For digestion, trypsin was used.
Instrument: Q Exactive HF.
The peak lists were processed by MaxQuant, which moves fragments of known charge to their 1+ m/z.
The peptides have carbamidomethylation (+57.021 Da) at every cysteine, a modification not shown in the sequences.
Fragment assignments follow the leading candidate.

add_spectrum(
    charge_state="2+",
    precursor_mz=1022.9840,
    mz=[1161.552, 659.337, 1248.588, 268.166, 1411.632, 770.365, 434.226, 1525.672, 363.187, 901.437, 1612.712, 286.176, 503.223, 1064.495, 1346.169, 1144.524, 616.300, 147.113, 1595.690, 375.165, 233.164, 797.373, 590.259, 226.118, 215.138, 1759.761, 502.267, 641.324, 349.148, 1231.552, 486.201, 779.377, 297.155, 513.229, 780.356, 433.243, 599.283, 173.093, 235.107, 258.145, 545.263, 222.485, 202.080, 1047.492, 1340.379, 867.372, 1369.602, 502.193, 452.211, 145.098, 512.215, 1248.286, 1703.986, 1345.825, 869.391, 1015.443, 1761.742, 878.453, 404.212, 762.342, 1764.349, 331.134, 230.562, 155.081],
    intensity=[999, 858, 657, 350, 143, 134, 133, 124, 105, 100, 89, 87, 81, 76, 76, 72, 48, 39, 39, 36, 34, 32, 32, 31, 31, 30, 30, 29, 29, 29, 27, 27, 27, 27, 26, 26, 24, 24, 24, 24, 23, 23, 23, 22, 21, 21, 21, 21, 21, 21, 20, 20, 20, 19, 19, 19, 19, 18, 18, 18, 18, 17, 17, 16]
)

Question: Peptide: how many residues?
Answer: 18 residues in total.

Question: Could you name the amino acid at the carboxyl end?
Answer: Lysine (K).

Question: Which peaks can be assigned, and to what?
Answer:
ion	m/z
y1 +K	147.113
y3 +SE	363.187
y4 +A	434.226
y6 +PQ	659.337
y8 +NQ	901.437
y9 +Y	1064.495
y10 +P	1161.552
y11 +S	1248.588
y12 +Y	1411.632
y13 +N	1525.672
y14 +S	1612.712
y15 +F	1759.761
b2 +AT	173.093
b3 +I	286.176
b4 +F	433.243
b7 +SNY	797.373
b10 +SPY	1144.524
y2-H2O	258.145
y5-NH3	545.263
y6-H2O	641.324
y7-NH3	770.365
y9-NH3	1047.492
y11-NH3	1231.552
y14-NH3	1595.690
b2-H2O	155.081
b3-H2O	268.166
b5-H2O	502.267
b6-H2O	616.300
b7-H2O	779.377
b7-NH3	780.356
b8-NH3	867.372
b12-NH3	1369.602
a2	145.098
internal-SN	202.080
internal-TI	215.138
internal-QP	226.118
internal-FS	235.107
internal-PQA	297.155
internal-FSN	349.148
internal-PYN	375.165
internal-PYNQ	503.223
internal-FSNY	512.215
internal-PQASE	513.229

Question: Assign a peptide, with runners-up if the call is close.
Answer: ATIFSNYSPYNQPQASEK - 0.99

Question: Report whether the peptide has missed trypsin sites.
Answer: Zero missed sites.